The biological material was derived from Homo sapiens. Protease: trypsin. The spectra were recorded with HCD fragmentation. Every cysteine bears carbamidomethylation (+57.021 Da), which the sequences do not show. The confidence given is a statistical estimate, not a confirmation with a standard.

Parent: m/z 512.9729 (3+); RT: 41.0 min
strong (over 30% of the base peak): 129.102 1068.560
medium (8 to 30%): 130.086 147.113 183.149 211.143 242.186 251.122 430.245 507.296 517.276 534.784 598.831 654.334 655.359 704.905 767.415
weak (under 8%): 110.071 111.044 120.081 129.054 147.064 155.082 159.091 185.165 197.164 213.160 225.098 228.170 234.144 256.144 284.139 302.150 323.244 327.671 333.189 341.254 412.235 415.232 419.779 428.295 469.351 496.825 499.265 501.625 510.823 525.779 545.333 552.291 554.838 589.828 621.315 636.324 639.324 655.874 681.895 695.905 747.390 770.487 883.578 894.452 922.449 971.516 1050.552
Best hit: KVIKPGFIHSPWK
P(correct): 0.99
Modifications: none
Intensity explained: 82%
Backbone bonds with an ion: 11 of 12
From protein: F-box/WD repeat-containing protein 7 (FBXW7, Q969H0)
Organism: Homo sapiens
Neutral mass: 1535.897 Da
Residues the ladder does not order: G6-F7
Matched peaks: 110.071 [Imm-H], 120.081 [Imm-F], 129.102 [y1-H2O], 130.086 [y1-NH3], 147.113 [y1], 155.082 [int(PG)], 159.091 [Imm-W], 185.165 [int(VI-CO)], 211.143 [b2-NH3], 213.160 [int(VI)], 225.098 [int(HS)], 228.170 [b2], 242.186 [int(IK)], 256.144 [int(PW-CO)], 284.139 [int(PW)], 302.150 [int(PGF)], 323.244 [b3-H2O], 327.671 [y5++], 333.189 [y2], 341.254 [b3], 412.235 [y3-H2O], 415.232 [int(PGFI)], 430.245 [y3], 469.351 [b4], 499.265 [y4-H2O], 507.296 [parent-NH3+++], 510.823 [b9++], 517.276 [y4], 525.779 [y9-H2O++], 534.784 [y9++], 545.333 [b10-H2O++], 552.291 [int(PGFIH)], 589.828 [y10-H2O++], 598.831 [y10++], 636.324 [y5-H2O], 639.324 [int(PGFIHS)], 654.334 [y5], 695.905 [b12++], 704.905 [y12++], 767.415 [y6], 770.487 [b7], 883.578 [b8], 971.516 [y8], 1050.552 [y9-H2O], 1068.560 [y9]